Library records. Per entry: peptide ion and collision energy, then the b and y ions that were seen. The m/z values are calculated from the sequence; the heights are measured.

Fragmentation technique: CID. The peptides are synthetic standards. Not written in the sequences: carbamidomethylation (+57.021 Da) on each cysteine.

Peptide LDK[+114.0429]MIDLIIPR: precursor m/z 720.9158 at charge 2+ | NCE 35
1169.660 = 999 (b(9)); 385.256 = 959 (y(3)); 272.172 = 909 (y(2));
1056.576 = 729 (b(8)); 839.535 = 460 (y(7)); 606.860 = 440 (y(9)^2+);
611.424 = 430 (y(5)); 970.575 = 380 (y(8)); 664.374 = 370 (y(10)^2+);
602.297 = 340 (b(4)); 498.340 = 300 (y(4)); 726.451 = 300 (y(6));
471.256 = 270 (b(3)); 830.408 = 180 (b(6)); 943.492 = 180 (b(7));
585.334 = 80 (b(9)^2+); 472.250 = 70 (b(7)^2+); 715.381 = 40 (b(5));
1266.713 = 30 (b(10)); 358.194 = 20 (b(5)^2+); 485.791 = 20 (y(8)^2+)

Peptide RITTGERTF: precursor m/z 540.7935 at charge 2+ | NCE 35
658.352 = 999 (b(6)); 407.730 = 919 (b(7)^2+); 423.235 = 639 (y(3));
811.394 = 480 (y(7)); 458.254 = 400 (b(8)^2+); 924.479 = 400 (y(8));
406.201 = 200 (y(7)^2+); 267.134 = 160 (y(2)); 529.309 = 160 (b(5));
710.347 = 160 (y(6)); 371.240 = 120 (b(3)); 472.288 = 120 (b(4));
609.299 = 120 (y(5)); 166.086 = 80 (y(1)); 270.192 = 80 (b(2));
276.642 = 80 (y(4)^2+)

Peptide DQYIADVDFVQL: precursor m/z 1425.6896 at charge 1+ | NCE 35
1166.536 = 999 (b(10)); 1294.595 = 370 (b(11)); 1067.468 = 340 (b(9));
805.373 = 150 (b(7)); 920.400 = 60 (b(8)); 906.457 = 40 (y(8));
706.304 = 30 (b(6)); 1019.541 = 30 (y(9)); 1182.604 = 30 (y(10));
591.277 = 20 (b(5)); 720.393 = 20 (y(6)); 835.420 = 20 (y(7));
520.240 = 10 (b(4))

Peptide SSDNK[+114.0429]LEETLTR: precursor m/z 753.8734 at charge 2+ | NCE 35
861.468 = 999 (y(7)); 619.341 = 589 (y(5)); 490.298 = 539 (y(4));
609.328 = 330 (y(9)^2+); 666.841 = 270 (y(10)^2+); 646.279 = 260 (b(5));
748.384 = 190 (y(6)); 888.406 = 170 (b(7)); 389.251 = 150 (y(3));
1103.605 = 150 (y(8)); 1017.448 = 140 (b(8)); 276.167 = 120 (y(2));
552.306 = 90 (y(8)^2+); 1231.580 = 90 (b(10)); 710.357 = 80 (y(11)^2+);
1332.675 = 80 (y(10)); 1118.496 = 70 (b(9)); 404.141 = 40 (b(4));
759.363 = 30 (b(6)); 1217.648 = 30 (y(9)); 559.752 = 10 (b(9)^2+)

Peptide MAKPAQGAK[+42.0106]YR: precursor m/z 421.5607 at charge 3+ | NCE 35
566.317 = 999 (y(10)^2+); 636.346 = 440 (y(5)); 530.799 = 420 (y(9)^2+);
508.288 = 290 (y(3)); 378.197 = 220 (b(8)^2+); 314.168 = 200 (b(6)^2+);
318.677 = 170 (y(5)^2+); 466.751 = 110 (y(8)^2+); 175.119 = 90 (y(1));
338.182 = 90 (y(2)); 627.328 = 80 (b(6)); 290.166 = 70 (y(4)^2+);
203.085 = 60 (b(2)); 342.679 = 60 (b(7)^2+); 579.325 = 60 (y(4));
382.706 = 50 (y(6)^2+); 499.270 = 40 (b(5)); 254.648 = 30 (y(3)^2+);
544.781 = 30 (b(10)^2+); 684.350 = 30 (b(7)); 331.180 = 20 (b(3));
463.250 = 20 (b(9)^2+); 169.595 = 10 (y(2)^2+)

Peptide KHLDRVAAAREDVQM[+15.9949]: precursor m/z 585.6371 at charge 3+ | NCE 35
813.904 = 999 (y(14)^2+); 795.429 = 620 (b(14)^2+); 731.400 = 344 (b(13)^2+);
745.375 = 293 (y(13)^2+); 681.865 = 155 (b(12)^2+); 688.833 = 69 (y(12)^2+);
631.320 = 52 (y(11)^2+); 294.112 = 17 (y(2)); 393.180 = 17 (y(3));
410.743 = 17 (b(7)^2+); 559.831 = 17 (b(10)^2+)

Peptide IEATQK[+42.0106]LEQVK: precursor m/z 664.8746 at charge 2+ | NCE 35
1086.615 = 999 (y(9)); 1182.636 = 749 (b(10)); 503.282 = 699 (y(4));
1015.578 = 539 (y(8)); 786.472 = 519 (y(6)); 616.366 = 470 (y(5));
543.277 = 440 (b(5)); 1083.568 = 360 (b(9)); 826.467 = 310 (b(7));
914.531 = 300 (y(7)); 243.134 = 260 (b(2)); 955.509 = 240 (b(8));
374.240 = 230 (y(3)); 713.383 = 220 (b(6)); 543.811 = 130 (y(9)^2+);
608.333 = 130 (y(10)^2+); 246.181 = 110 (y(2)); 357.195 = 110 (b(6)^2+);
314.171 = 100 (b(3)); 415.219 = 100 (b(4)); 508.293 = 100 (y(8)^2+);
591.822 = 40 (b(10)^2+); 457.769 = 30 (y(7)^2+); 542.288 = 30 (b(9)^2+);
1215.658 = 30 (y(10)); 393.740 = 20 (y(6)^2+)

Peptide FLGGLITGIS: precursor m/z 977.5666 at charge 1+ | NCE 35
872.524 = 999 (b(9)); 759.440 = 410 (b(8)); 601.371 = 140 (b(6));
702.419 = 100 (b(7)); 488.287 = 60 (b(5)); 717.414 = 30 (y(8));
490.287 = 20 (y(5)); 660.393 = 10 (y(7))

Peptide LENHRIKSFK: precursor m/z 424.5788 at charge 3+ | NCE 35
515.301 = 999 (y(8)^2+); 579.823 = 785 (y(9)^2+); 563.312 = 619 (b(9)^2+);
243.134 = 262 (b(2)); 381.213 = 262 (y(3)); 458.280 = 190 (y(7)^2+);
325.672 = 119 (b(5)^2+); 446.262 = 119 (b(7)^2+); 389.750 = 95 (y(6)^2+);
382.214 = 71 (b(6)^2+); 147.113 = 48 (y(1)); 489.778 = 48 (b(8)^2+);
509.308 = 48 (y(4)); 622.392 = 48 (y(5)); 650.337 = 48 (b(5));
294.181 = 24 (y(2)); 494.236 = 24 (b(4))

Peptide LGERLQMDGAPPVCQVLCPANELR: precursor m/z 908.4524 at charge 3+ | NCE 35
826.898 = 999 (b(15)^2+); 1071.562 = 450 (y(9)); 876.432 = 440 (b(16)^2+);
828.440 = 320 (b(7)); 699.378 = 270 (y(6)); 859.409 = 230 (y(7));
1012.989 = 230 (b(18)^2+); 972.493 = 180 (y(8)); 932.974 = 150 (b(17)^2+);
890.945 = 110 (y(16)^2+); 1013.979 = 100 (y(18)^2+); 682.853 = 60 (b(13)^2+);
762.869 = 60 (b(14)^2+); 680.329 = 50 (y(11)^2+); 862.435 = 40 (y(15)^2+);
943.467 = 40 (b(8)); 1199.620 = 40 (y(10)); 531.289 = 30 (y(4));
697.399 = 30 (b(6)); 778.390 = 30 (y(13)^2+); 948.459 = 30 (y(17)^2+);
1000.488 = 30 (b(9)); 1078.008 = 30 (y(19)^2+); 1097.034 = 30 (b(20)^2+);
1212.601 = 30 (y(21)^2+); 1218.577 = 30 (b(22)^2+); 1359.651 = 30 (y(11));
1364.699 = 30 (b(13)); 417.246 = 20 (y(3)); 430.208 = 20 (y(7)^2+);
536.284 = 20 (y(9)^2+); 569.341 = 20 (b(5)); 602.326 = 20 (y(5));
729.863 = 20 (y(12)^2+); 1154.056 = 20 (b(21)^2+); 1275.119 = 20 (b(23)^2+);
1458.719 = 20 (y(12)); 486.750 = 10 (y(8)^2+); 600.314 = 10 (y(10)^2+);
633.319 = 10 (b(12)^2+); 1134.550 = 10 (y(20)^2+); 1168.578 = 10 (b(11))

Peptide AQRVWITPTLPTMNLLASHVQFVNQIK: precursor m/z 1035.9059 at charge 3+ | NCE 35
970.525 = 999 (y(17)^2+); 954.032 = 197 (b(17)^2+); 1302.710 = 197 (b(23)^2+);
1166.668 = 185 (b(10)); 1199.653 = 160 (y(10)); 1270.690 = 160 (y(11));
871.475 = 148 (y(15)^2+); 1179.641 = 148 (b(21)^2+); 1253.175 = 148 (b(22)^2+);
1115.612 = 136 (b(20)^2+); 855.484 = 123 (b(7)); 748.435 = 111 (y(6));
876.494 = 111 (y(7)); 975.562 = 111 (y(8)); 1263.721 = 99 (b(11));
1383.774 = 99 (y(12)); 1423.760 = 99 (b(25)^2+); 1112.621 = 86 (y(9));
556.814 = 62 (y(9)^2+); 754.436 = 62 (b(6)); 1053.584 = 62 (b(9));
692.391 = 49 (y(12)^2+); 805.430 = 49 (b(14)^2+); 861.972 = 49 (b(15)^2+);
918.514 = 49 (b(16)^2+); 1359.731 = 49 (b(24)^2+); 1480.302 = 49 (b(26)^2+);
502.298 = 37 (y(4)); 601.367 = 37 (y(5)); 921.998 = 37 (y(16)^2+);
952.536 = 37 (b(8)); 1066.078 = 37 (b(19)^2+); 1126.117 = 37 (y(20)^2+);
1176.641 = 37 (y(21)^2+); 600.330 = 25 (y(10)^2+); 682.888 = 25 (b(12)^2+);
997.548 = 25 (b(18)^2+); 1027.067 = 25 (y(18)^2+); 1077.591 = 25 (y(19)^2+);
1233.183 = 25 (y(22)^2+); 1326.223 = 25 (y(23)^2+); 1364.769 = 25 (b(12));
1375.757 = 25 (y(24)^2+); 1495.809 = 25 (b(13)); 1496.858 = 25 (y(13));
1610.901 = 25 (y(14)); 1722.936 = 25 (b(15)); 1836.020 = 25 (b(16));
1907.057 = 25 (b(17)); 388.255 = 12 (y(3)); 641.352 = 12 (b(5))

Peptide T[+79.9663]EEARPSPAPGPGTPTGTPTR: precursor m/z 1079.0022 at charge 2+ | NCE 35
859.453 = 999 (y(18)^2+); 923.974 = 969 (y(19)^2+); 988.495 = 719 (y(20)^2+);
1138.585 = 250 (y(12)); 823.934 = 240 (y(17)^2+); 569.796 = 190 (y(12)^2+);
1490.760 = 190 (y(16)); 729.389 = 170 (y(7)); 984.511 = 160 (y(10));
1019.419 = 150 (b(9)); 851.329 = 100 (b(7)); 667.245 = 80 (b(5));
1173.494 = 70 (b(11)); 830.437 = 60 (y(8)); 373.219 = 50 (y(3));
892.896 = 50 (b(18)^2+); 1041.532 = 50 (y(11)); 1306.675 = 50 (y(14));
531.289 = 40 (y(5)); 587.250 = 30 (b(11)^2+); 887.458 = 30 (y(9));
948.382 = 30 (b(8)); 1428.615 = 30 (b(14)); 1784.785 = 30 (b(18));
474.267 = 20 (y(4)); 511.144 = 20 (b(4)); 653.841 = 20 (y(14)^2+);
664.288 = 20 (b(13)^2+); 745.884 = 20 (y(16)^2+); 813.862 = 20 (b(16)^2+);
842.372 = 20 (b(17)^2+); 941.423 = 20 (b(19)^2+); 1270.546 = 20 (b(12));
632.336 = 10 (y(6)); 1116.472 = 10 (b(10)); 1393.707 = 10 (y(15));
1626.716 = 10 (b(16)); 1683.737 = 10 (b(17))